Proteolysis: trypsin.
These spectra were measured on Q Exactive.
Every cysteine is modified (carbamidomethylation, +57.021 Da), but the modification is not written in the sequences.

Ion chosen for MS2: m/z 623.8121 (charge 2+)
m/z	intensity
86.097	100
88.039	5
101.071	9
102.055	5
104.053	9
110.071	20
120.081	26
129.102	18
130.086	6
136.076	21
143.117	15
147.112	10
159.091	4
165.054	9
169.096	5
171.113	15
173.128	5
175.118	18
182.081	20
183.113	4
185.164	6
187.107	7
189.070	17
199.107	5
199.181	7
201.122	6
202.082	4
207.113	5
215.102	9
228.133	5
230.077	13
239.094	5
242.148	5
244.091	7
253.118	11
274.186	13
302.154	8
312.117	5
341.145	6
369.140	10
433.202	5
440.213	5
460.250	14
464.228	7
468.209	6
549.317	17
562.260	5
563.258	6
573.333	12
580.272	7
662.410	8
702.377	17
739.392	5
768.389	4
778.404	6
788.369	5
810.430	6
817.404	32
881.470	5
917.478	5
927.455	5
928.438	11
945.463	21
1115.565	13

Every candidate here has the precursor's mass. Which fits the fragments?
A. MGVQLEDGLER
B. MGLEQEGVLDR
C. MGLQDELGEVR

C = MGLQDELGEVR.

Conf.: 90%
Matched peaks: imm L/I at 86.097, imm D at 88.039, imm Q at 101.071, imm E at 102.055, imm M at 104.053, internal-GL-CO at 143.117, internal-GL at 171.113, y1+ at 175.118, b2+ at 189.070, internal-LQ at 242.148, internal-QD at 244.091, y2+ at 274.186, b3+ at 302.154, y4+ at 460.250, y8-H2O++ at 464.228, y5+ at 573.333, y6+ at 702.377, y7+ at 817.404, y8-H2O+ at 927.455, y8-NH3+ at 928.438, y8+ at 945.463, y10+ at 1115.565